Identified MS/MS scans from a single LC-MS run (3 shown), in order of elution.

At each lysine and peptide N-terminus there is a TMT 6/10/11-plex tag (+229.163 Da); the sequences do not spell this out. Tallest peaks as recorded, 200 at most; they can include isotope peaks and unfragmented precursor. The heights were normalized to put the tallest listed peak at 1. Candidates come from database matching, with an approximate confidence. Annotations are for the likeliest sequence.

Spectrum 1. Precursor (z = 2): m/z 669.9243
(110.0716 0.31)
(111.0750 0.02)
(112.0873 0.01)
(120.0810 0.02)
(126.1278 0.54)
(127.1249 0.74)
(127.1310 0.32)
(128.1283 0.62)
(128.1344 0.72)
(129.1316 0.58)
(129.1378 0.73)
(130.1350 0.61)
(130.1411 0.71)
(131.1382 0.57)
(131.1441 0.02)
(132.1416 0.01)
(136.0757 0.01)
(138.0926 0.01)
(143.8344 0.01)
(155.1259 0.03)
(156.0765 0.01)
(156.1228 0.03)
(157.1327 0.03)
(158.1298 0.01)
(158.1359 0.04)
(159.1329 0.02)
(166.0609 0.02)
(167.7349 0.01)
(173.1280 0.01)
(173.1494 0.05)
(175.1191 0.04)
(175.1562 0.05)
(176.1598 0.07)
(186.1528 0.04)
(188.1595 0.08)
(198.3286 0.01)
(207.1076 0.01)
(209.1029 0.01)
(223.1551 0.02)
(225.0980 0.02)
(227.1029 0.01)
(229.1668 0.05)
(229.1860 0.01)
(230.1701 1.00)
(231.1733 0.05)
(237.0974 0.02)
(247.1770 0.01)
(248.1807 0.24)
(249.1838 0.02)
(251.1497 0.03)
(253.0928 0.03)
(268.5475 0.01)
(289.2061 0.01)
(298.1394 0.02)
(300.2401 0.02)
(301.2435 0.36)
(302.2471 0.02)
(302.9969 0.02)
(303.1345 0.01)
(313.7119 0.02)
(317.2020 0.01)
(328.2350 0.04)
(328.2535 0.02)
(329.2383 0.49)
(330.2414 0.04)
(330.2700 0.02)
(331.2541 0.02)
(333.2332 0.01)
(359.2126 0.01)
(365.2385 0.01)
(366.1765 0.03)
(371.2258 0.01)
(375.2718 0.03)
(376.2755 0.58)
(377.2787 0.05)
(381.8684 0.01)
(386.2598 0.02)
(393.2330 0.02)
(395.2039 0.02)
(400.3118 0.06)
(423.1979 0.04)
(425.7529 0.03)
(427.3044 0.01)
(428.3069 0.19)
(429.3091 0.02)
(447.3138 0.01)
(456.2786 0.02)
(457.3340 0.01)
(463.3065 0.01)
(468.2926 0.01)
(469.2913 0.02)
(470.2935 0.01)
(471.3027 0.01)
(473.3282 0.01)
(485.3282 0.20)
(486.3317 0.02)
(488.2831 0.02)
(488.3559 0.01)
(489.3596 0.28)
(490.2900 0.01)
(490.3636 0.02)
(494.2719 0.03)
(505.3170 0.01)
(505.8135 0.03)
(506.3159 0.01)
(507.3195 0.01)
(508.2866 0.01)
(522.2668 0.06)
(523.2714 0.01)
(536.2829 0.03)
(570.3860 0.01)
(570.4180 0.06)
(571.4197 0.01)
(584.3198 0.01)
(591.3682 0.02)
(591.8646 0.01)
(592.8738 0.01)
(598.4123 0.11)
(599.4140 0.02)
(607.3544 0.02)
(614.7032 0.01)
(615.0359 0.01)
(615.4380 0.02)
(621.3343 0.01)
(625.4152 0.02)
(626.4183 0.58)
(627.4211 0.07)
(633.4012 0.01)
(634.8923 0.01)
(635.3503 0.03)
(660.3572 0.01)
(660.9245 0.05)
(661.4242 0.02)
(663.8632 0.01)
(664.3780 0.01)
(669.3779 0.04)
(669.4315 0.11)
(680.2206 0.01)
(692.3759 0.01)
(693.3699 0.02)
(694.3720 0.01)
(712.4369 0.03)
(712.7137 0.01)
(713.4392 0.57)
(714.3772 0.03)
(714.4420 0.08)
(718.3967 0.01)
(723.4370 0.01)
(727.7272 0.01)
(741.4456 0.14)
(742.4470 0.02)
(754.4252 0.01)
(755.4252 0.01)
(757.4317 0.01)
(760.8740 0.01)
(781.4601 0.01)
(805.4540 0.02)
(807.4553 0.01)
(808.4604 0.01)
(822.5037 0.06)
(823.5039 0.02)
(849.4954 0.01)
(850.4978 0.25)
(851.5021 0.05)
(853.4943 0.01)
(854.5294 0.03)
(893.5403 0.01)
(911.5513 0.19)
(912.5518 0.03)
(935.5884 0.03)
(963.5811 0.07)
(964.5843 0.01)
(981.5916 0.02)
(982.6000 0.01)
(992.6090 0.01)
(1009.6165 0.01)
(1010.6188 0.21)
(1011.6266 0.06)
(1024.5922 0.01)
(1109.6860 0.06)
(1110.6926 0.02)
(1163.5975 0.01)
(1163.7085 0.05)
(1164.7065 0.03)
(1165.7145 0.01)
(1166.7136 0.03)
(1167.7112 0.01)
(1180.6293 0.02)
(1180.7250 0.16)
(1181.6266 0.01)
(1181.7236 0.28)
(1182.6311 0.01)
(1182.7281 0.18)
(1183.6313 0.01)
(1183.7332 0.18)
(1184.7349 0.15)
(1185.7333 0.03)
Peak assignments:
m/z 110.0716: H immonium
m/z 111.0750: H immonium M+1
m/z 126.1278: reporter ion
m/z 127.1249: reporter ion
m/z 127.1310: reporter ion
m/z 128.1283: reporter ion
m/z 128.1344: reporter ion
m/z 129.1316: reporter ion
m/z 129.1378: reporter ion
m/z 130.1350: reporter ion
m/z 130.1411: reporter ion
m/z 131.1382: reporter ion
m/z 131.1441: reporter ion
m/z 132.1416: reporter ion M+1
m/z 223.1551: internal HI-28
m/z 225.0980: internal DH-28
m/z 230.1701: intact tag
m/z 231.1733: intact tag M+1
m/z 251.1497: internal HI
m/z 253.0928: internal DH
m/z 301.2435: a1
m/z 302.2471: a1 M+1
m/z 329.2383: b1
m/z 330.2414: b1 M+1
m/z 366.1765: internal IDH
m/z 371.2258: y4^2
m/z 376.2755: y1
m/z 377.2787: y1 M+1
m/z 400.3118: a2
m/z 423.1979: internal GIDH
m/z 425.7529: b6^2
m/z 428.3069: b2
m/z 429.3091: b2 M+1
m/z 456.2786: y6^2
m/z 457.3340: a3
m/z 485.3282: b3
m/z 486.3317: b3 M+1
m/z 489.3596: y2
m/z 490.3636: y2 M+1
m/z 505.8135: y7^2
m/z 506.3159: y7^2 M+1
m/z 570.4180: a4
m/z 571.4197: a4 M+1
m/z 598.4123: b4
m/z 599.4140: b4 M+1
m/z 626.4183: y3
m/z 627.4211: y3 M+1
m/z 660.9245: parent-18^2
m/z 661.4242: parent-18^2 M+1
m/z 713.4392: b5
m/z 714.4420: b5 M+1
m/z 723.4370: y4-18
m/z 741.4456: y4
m/z 742.4470: y4 M+1
m/z 822.5037: a6
m/z 823.5039: a6 M+1
m/z 850.4978: b6
m/z 851.5021: b6 M+1
m/z 854.5294: y5
m/z 893.5403: y6-18
m/z 911.5513: y6
m/z 912.5518: y6 M+1
m/z 935.5884: a7
m/z 963.5811: b7
m/z 964.5843: b7 M+1
m/z 992.6090: y7-18
m/z 1010.6188: y7
m/z 1011.6266: y7 M+1
Leading candidate: VVGIDHIK
Reliability: firm, 99%
Matched intensity: 78%
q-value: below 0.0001

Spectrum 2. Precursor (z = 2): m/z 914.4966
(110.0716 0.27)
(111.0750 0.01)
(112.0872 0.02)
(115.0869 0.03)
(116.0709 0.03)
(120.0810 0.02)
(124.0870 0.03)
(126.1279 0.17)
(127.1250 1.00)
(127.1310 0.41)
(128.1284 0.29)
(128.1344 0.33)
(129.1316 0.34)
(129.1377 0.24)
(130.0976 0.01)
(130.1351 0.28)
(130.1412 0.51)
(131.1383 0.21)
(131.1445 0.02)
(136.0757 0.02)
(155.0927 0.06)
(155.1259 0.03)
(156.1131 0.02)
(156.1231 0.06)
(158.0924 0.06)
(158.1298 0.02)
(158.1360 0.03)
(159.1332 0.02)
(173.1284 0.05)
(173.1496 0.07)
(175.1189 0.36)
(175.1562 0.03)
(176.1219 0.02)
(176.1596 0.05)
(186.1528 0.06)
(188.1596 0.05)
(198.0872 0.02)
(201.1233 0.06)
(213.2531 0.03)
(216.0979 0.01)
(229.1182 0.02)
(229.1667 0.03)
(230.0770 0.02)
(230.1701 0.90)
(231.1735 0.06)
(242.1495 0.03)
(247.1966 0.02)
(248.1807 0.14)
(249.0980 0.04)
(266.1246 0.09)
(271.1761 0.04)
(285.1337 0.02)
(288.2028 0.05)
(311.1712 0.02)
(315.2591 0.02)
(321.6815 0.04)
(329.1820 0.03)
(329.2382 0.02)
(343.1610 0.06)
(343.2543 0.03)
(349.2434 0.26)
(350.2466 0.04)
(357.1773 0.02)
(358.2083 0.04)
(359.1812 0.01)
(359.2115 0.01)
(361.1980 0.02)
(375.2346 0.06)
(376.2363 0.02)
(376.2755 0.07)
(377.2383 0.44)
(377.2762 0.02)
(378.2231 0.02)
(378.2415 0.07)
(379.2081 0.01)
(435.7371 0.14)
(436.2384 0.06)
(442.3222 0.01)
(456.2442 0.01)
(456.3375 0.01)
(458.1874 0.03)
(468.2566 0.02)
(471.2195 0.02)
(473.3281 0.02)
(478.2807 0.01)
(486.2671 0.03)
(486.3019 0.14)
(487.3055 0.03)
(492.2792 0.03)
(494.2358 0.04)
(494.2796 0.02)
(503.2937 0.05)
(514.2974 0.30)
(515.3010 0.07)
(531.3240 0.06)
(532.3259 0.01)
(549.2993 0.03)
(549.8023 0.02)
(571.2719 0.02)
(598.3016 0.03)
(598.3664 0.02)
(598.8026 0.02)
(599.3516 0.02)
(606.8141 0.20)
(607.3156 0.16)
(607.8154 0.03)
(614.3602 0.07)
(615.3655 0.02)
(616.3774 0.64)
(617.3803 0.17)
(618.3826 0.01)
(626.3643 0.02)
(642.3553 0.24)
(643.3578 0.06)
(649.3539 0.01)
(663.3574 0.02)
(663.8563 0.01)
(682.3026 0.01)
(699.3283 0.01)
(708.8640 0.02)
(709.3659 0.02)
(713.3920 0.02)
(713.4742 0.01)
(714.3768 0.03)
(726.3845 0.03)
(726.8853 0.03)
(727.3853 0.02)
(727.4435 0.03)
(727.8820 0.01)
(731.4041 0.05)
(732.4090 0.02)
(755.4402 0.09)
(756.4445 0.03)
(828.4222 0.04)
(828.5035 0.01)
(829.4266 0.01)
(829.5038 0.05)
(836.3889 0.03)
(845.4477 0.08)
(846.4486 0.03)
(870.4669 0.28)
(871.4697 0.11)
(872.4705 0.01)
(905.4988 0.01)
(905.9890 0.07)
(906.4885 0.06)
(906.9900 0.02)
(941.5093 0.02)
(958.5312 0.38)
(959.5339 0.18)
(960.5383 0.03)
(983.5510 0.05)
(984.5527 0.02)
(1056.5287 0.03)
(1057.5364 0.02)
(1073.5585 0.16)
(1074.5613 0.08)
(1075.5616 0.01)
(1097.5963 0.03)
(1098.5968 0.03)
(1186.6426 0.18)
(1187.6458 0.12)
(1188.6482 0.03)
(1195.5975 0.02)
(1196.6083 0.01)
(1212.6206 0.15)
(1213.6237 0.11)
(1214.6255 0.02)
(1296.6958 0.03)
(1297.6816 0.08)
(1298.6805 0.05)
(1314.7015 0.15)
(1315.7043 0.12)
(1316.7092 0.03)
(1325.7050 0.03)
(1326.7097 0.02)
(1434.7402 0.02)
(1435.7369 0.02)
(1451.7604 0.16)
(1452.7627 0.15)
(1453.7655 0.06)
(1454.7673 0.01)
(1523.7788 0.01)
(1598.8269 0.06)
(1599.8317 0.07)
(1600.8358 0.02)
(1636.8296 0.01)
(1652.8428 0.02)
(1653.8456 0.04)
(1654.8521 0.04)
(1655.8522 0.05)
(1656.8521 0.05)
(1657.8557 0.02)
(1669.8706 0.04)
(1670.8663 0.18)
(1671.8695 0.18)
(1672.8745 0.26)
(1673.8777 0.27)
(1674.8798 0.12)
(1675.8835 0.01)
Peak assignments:
m/z 110.0716: H immonium
m/z 111.0750: H immonium M+1
m/z 112.0872: R-17 immonium
m/z 120.0810: F immonium
m/z 126.1279: reporter ion
m/z 127.1250: reporter ion
m/z 127.1310: reporter ion
m/z 128.1284: reporter ion
m/z 128.1344: reporter ion
m/z 129.1316: reporter ion
m/z 129.1377: reporter ion
m/z 130.1351: reporter ion
m/z 130.1412: reporter ion
m/z 131.1383: reporter ion
m/z 131.1445: reporter ion
m/z 158.0924: y1-17
m/z 173.1284: internal SI-28
m/z 175.1189: y1
m/z 176.1219: y1 M+1
m/z 198.0872: internal QS-18
m/z 201.1233: internal SI
m/z 216.0979: internal QS
m/z 229.1182: internal LD
m/z 230.0770: internal ND
m/z 230.1701: intact tag
m/z 231.1735: intact tag M+1
m/z 242.1495: internal QL
m/z 266.1246: internal HQ
m/z 271.1761: y2-17
m/z 288.2028: y2
m/z 311.1712: internal LQS-18
m/z 329.1820: internal LQS
m/z 343.1610: internal DIN
m/z 349.2434: a1
m/z 350.2466: a1 M+1
m/z 357.1773: internal QLD
m/z 358.2083: y3-17
m/z 359.2115: y3-17 M+1
m/z 375.2346: y3
m/z 376.2363: y3 M+1
m/z 377.2383: b1
m/z 378.2415: b1 M+1
m/z 379.2081: internal HQL
m/z 456.2442: internal LDIN
m/z 458.1874: internal DIND
m/z 471.2195: internal NDLQ
m/z 486.2671: y4-17
m/z 486.3019: a2
m/z 487.3055: a2 M+1
m/z 492.2792: b6^2
m/z 494.2358: internal HQLD
m/z 503.2937: y4
m/z 514.2974: b2
m/z 515.3010: b2 M+1
m/z 549.2993: b7^2
m/z 549.8023: b7^2 M+1
m/z 598.3016: b8-17^2
m/z 598.3664: y5-18
m/z 598.8026: b8-17^2 M+1
m/z 599.3516: y5-17
m/z 606.8141: b8^2
m/z 607.3156: b8^2 M+1
m/z 607.8154: b8^2 M+2
m/z 614.3602: a3
m/z 615.3655: a3 M+1
m/z 616.3774: y5
m/z 617.3803: y5 M+1
m/z 618.3826: y5 M+2
m/z 642.3553: b3
m/z 643.3578: b3 M+1
m/z 663.3574: b9^2
m/z 663.8563: b9^2 M+1
m/z 713.3920: y6-18
m/z 714.3768: y6-17
m/z 726.3845: y12^2
m/z 726.8853: y12^2 M+1
m/z 727.3853: y12^2 M+2
m/z 727.4435: a4
m/z 727.8820: y12^2 M+3
m/z 731.4041: y6
m/z 732.4090: y6 M+1
m/z 755.4402: b4
m/z 756.4445: b4 M+1
m/z 828.4222: y7-17
m/z 829.4266: y7-17 M+1
m/z 845.4477: y7
m/z 846.4486: y7 M+1
m/z 870.4669: b5
m/z 871.4697: b5 M+1
m/z 872.4705: b5 M+2
m/z 905.4988: parent-18^2
m/z 905.9890: parent-17^2
m/z 906.4885: parent-17^2 M+1
m/z 906.9900: parent-17^2 M+2
m/z 941.5093: y8-17
m/z 958.5312: y8
m/z 959.5339: y8 M+1
m/z 960.5383: y8 M+2
m/z 983.5510: b6
m/z 984.5527: b6 M+1
m/z 1056.5287: y9-17
m/z 1057.5364: y9-17 M+1
m/z 1073.5585: y9
m/z 1074.5613: y9 M+1
m/z 1075.5616: y9 M+2
m/z 1097.5963: b7
m/z 1098.5968: b7 M+1
m/z 1186.6426: y10
m/z 1187.6458: y10 M+1
m/z 1188.6482: y10 M+2
m/z 1195.5975: b8-17
m/z 1196.6083: b8-17 M+1
m/z 1212.6206: b8
m/z 1213.6237: b8 M+1
m/z 1214.6255: b8 M+2
m/z 1296.6958: y11-18
m/z 1297.6816: y11-17
m/z 1298.6805: y11-17 M+1
m/z 1314.7015: y11
m/z 1315.7043: y11 M+1
m/z 1316.7092: y11 M+2
m/z 1325.7050: b9
m/z 1326.7097: b9 M+1
m/z 1434.7402: y12-17
m/z 1435.7369: y12-17 M+1
m/z 1451.7604: y12
m/z 1452.7627: y12 M+1
m/z 1453.7655: y12 M+2
m/z 1454.7673: y12 M+3
m/z 1523.7788: b11-17
Leading candidate: FHQLDINDLQSIR
Reliability: firm, 99%
Matched intensity: 81%
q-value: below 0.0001

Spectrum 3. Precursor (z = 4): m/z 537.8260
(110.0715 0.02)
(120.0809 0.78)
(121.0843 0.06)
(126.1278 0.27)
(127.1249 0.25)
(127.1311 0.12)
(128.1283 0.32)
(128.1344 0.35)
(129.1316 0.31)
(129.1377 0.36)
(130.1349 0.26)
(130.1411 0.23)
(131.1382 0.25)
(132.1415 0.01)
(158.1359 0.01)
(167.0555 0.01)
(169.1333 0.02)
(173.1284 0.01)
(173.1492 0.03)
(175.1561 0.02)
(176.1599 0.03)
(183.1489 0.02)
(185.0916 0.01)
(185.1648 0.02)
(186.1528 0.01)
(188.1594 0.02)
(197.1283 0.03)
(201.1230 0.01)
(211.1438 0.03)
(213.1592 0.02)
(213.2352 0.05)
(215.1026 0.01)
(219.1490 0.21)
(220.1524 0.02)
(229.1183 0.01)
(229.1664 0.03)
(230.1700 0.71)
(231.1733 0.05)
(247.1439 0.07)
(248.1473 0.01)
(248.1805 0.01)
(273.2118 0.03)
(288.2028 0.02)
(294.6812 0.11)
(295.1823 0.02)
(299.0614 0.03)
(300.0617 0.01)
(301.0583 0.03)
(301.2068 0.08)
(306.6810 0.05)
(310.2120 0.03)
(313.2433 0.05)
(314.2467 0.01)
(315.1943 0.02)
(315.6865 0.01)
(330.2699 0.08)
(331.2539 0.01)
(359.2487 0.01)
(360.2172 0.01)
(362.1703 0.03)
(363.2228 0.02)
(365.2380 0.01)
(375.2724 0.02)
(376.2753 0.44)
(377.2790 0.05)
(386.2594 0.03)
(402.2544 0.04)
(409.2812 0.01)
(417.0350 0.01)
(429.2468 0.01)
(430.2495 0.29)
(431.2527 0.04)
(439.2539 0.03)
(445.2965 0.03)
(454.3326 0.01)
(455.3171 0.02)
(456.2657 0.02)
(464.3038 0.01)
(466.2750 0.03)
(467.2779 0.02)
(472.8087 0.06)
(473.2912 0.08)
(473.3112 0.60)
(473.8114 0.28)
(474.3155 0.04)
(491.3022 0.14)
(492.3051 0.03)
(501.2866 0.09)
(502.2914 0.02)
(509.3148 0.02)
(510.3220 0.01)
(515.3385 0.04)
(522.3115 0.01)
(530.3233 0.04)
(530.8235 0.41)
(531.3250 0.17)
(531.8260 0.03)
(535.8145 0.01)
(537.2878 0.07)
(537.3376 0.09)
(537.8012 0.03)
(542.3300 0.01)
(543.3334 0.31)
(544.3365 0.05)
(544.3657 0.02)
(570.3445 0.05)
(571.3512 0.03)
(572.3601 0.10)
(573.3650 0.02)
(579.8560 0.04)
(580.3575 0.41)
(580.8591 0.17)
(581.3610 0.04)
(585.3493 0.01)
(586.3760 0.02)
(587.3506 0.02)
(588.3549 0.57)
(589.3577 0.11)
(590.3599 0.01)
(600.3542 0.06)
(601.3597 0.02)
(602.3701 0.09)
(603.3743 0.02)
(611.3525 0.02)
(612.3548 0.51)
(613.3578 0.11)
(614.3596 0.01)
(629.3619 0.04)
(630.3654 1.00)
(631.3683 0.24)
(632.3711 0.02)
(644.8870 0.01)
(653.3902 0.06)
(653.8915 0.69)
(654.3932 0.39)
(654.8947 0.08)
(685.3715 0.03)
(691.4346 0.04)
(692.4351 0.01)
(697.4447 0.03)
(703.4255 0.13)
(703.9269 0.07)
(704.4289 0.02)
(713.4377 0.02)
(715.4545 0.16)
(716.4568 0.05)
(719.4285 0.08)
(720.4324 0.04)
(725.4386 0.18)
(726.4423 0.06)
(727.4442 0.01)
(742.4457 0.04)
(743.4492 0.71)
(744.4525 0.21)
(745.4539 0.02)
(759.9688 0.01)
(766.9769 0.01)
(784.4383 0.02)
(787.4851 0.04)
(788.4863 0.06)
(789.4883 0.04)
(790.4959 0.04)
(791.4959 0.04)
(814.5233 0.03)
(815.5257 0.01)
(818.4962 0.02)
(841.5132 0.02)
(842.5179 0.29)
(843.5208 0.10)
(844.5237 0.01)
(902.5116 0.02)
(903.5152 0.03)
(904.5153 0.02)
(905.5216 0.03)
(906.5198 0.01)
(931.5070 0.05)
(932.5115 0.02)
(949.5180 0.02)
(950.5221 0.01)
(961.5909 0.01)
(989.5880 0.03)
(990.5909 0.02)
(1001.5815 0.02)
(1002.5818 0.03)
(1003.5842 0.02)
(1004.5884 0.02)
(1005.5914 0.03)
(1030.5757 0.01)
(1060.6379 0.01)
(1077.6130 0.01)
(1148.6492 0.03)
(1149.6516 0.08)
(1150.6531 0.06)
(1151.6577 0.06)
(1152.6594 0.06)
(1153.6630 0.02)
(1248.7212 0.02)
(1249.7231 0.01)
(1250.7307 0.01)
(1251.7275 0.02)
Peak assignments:
m/z 120.0809: F immonium
m/z 121.0843: F immonium M+1
m/z 126.1278: reporter ion
m/z 127.1249: reporter ion
m/z 127.1311: reporter ion
m/z 128.1283: reporter ion
m/z 128.1344: reporter ion
m/z 129.1316: reporter ion
m/z 129.1377: reporter ion
m/z 130.1349: reporter ion
m/z 130.1411: reporter ion
m/z 131.1382: reporter ion
m/z 132.1415: reporter ion M+1
m/z 173.1284: internal LS-28
m/z 185.1648: internal LV-28
m/z 201.1230: internal LS
m/z 213.1592: internal LV
m/z 215.1026: internal VD
m/z 219.1490: internal VF-28
m/z 220.1524: internal VF-28 M+1
m/z 230.1700: intact tag
m/z 231.1733: intact tag M+1
m/z 247.1439: internal VF
m/z 248.1473: internal VF M+1
m/z 273.2118: a1
m/z 294.6812: y3^2
m/z 295.1823: y3^2 M+1
m/z 301.2068: b1
m/z 359.2487: y1-17
m/z 362.1703: internal FVD
m/z 376.2753: y1
m/z 377.2790: y1 M+1
m/z 402.2544: a2
m/z 430.2495: b2
m/z 431.2527: b2 M+1
m/z 455.3171: internal KP
m/z 464.3038: y4-18^2
m/z 473.2912: y2-18
m/z 473.3112: y4^2
m/z 473.8114: y4^2 M+1
m/z 474.3155: y4^2 M+2
m/z 491.3022: y2
m/z 492.3051: y2 M+1
m/z 515.3385: a3
m/z 522.3115: y5-17^2
m/z 530.8235: y5^2
m/z 531.3250: y5^2 M+1
m/z 531.8260: y5^2 M+2
m/z 543.3334: b3
m/z 544.3365: b3 M+1
m/z 570.3445: y3-18
m/z 571.3512: y3-18 M+1
m/z 572.3601: internal VDK
m/z 573.3650: internal VDK M+1
m/z 580.3575: y6^2
m/z 580.8591: y6^2 M+1
m/z 581.3610: y6^2 M+2
m/z 588.3549: y3
m/z 589.3577: y3 M+1
m/z 590.3599: y3 M+2
m/z 602.3701: a4
m/z 603.3743: a4 M+1
m/z 612.3548: b4-18
m/z 613.3578: b4-18 M+1
m/z 614.3596: b4-18 M+2
m/z 630.3654: b4
m/z 631.3683: b4 M+1
m/z 632.3711: b4 M+2
m/z 644.8870: y7-18^2
m/z 653.8915: y7^2
m/z 654.3932: y7^2 M+1
m/z 654.8947: y7^2 M+2
m/z 685.3715: internal DKPD
m/z 703.4255: y8^2
m/z 703.9269: y8^2 M+1
m/z 704.4289: y8^2 M+2
m/z 715.4545: a5
m/z 716.4568: a5 M+1
m/z 719.4285: internal FVDK
m/z 720.4324: internal FVDK M+1
m/z 725.4386: b5-18
m/z 726.4423: b5-18 M+1
m/z 727.4442: b5-18 M+2
m/z 743.4492: b5
m/z 744.4525: b5 M+1
m/z 745.4539: b5 M+2
m/z 759.9688: y9^2
m/z 814.5233: a6
m/z 815.5257: a6 M+1
m/z 842.5179: b6
m/z 843.5208: b6 M+1
m/z 844.5237: b6 M+2
m/z 961.5909: a7
m/z 989.5880: b7
m/z 990.5909: b7 M+1
m/z 1060.6379: y5
Leading candidate: AELSLVFVDKPDK
Reliability: firm, 99%
Matched intensity: 84%
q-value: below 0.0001

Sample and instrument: Sample: Equus caballus. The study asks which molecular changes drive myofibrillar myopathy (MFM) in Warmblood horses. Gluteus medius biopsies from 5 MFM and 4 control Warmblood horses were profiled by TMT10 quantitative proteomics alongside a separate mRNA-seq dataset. Sample conditions: strain: Warmblood; material: gluteus medius muscle; mixed groups: myofibrillar myopathy and control horses in one TMT10 set; extract: RIPA buffer protein extract, tryptic peptides. Proteins were subjected to digestion with trypsin. Instrument | Q Exactive HF.